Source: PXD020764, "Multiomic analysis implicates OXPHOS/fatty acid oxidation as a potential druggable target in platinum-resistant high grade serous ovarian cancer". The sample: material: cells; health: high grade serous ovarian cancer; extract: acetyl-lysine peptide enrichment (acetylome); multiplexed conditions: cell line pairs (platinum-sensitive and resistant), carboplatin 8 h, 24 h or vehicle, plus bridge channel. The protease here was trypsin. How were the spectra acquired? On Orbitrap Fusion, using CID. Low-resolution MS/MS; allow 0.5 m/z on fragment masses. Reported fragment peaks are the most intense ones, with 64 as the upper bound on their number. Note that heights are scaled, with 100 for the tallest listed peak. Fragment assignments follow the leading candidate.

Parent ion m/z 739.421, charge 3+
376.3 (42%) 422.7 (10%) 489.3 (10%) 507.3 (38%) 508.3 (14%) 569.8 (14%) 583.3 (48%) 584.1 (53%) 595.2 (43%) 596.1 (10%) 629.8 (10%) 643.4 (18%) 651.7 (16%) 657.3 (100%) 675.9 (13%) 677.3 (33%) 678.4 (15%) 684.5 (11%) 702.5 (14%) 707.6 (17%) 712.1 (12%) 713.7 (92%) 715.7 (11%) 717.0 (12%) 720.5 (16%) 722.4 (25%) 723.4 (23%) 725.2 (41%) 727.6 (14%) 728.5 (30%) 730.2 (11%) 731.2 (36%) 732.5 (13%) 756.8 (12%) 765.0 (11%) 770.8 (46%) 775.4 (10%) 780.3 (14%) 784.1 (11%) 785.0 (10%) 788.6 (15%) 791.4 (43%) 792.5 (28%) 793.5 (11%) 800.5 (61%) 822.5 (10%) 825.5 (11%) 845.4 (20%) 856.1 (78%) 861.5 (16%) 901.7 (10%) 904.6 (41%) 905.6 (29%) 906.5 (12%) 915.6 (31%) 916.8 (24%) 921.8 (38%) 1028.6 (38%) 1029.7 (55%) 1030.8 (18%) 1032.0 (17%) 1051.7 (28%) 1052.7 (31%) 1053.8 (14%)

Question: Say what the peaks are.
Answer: 376.3 (y1); 507.3 (y2); 677.3 (y3); 791.4 (y4); 904.6 (y5); 1051.7 (y6); 595.2 (y7²⁺); 651.7 (y8²⁺); 731.2 (b5); 915.6 (b7); 1028.6 (b8); 583.3 (b9²⁺); 657.3 (b10²⁺); 713.7 (b11²⁺); 770.8 (b12²⁺); 489.3 (y2-H2O); 508.3 (y2 iso1); 678.4 (y3 iso1); 792.5 (y4 iso1); 905.6 (y5 iso1)

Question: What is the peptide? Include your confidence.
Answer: [TMT6plex]-DALSDLALHFLNK[Acetyl]MK[TMT6plex]
Estimated confidence: firm
Runners-up: none

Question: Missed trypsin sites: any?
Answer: No, none.

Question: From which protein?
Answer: T-complex protein 1 subunit delta (CCT4, P50991), residues 307 to 321.

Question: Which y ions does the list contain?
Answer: y1, y2, y3, y4, y5, y6, y7 and y8.